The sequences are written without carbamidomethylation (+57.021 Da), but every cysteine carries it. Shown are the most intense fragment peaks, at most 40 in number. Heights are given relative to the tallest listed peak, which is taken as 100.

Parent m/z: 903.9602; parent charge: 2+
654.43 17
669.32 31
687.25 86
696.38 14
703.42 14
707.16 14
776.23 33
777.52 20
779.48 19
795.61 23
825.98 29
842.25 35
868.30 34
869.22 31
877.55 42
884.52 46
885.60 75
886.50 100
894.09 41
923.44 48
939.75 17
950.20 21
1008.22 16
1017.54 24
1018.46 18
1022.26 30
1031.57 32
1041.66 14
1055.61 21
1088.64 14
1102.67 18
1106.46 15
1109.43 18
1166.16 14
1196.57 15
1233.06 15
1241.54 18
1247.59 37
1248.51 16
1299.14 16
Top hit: LENTTPVIYTDGINEK
Estimated probability: 60%
Lower-ranked matches: something else (40%)
Precursor neutral mass: 1805.906 Da
Fragment assignments:
776.23  y_7+
868.30  b_8+
1031.57  b_9+
1247.59  b_11+

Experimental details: The sample derives from Arabidopsis thaliana. The protein sample was treated with trypsin for digestion. The data come from LTQ Orbitrap Velos. MS2 resolution: low (0.5 m/z tolerance).